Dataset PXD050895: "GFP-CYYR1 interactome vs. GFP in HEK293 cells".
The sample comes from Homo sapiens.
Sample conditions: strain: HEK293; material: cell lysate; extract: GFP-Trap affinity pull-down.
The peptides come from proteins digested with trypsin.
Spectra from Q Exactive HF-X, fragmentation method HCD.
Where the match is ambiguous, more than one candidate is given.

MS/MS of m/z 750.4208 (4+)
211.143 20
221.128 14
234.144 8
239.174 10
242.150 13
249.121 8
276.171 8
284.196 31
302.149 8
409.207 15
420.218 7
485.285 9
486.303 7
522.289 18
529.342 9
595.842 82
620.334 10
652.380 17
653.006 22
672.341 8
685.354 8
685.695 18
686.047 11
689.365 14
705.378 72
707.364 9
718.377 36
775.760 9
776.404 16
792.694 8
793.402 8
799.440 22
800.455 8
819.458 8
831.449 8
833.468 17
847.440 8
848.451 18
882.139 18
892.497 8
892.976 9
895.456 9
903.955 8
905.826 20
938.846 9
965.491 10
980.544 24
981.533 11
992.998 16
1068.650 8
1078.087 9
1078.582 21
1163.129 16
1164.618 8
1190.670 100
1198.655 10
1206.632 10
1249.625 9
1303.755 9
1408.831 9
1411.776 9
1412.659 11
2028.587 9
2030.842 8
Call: LAVATFAGIENKFGLYLPLFKPSVSTSK [probable, 90%]
Molecular formula: C143H224N32O38
Calculated monoisotopic mass: 2997.6579 Da
Mass error: -1.3 ppm
Cleavages seen: 13 of 27
Protein's organism: Homo sapiens
Precursor neutral mass: 2997.654 Da
Matched peaks: {"211.143": "int LP", "221.128": "int TF-CO", "234.144": "y2", "242.150": "int AVA", "249.121": "int TF", "276.171": "int KF", "284.196": "b3", "486.303": "int PLFK", "595.842": "y11^2", "652.380": "y12^2", "705.378": "y7", "775.760": "y21^3", "799.440": "y22^3", "833.468": "y8", "848.451": "b16^2", "882.139": "y24^3", "892.497": "y16^2", "905.826": "y25^3", "938.846": "y26^3", "980.544": "y9", "1078.087": "y19^2", "1078.582": "y19^2 13C", "1163.129": "y21^2", "1190.670": "y11", "1198.655": "y22^2", "1303.755": "y12"}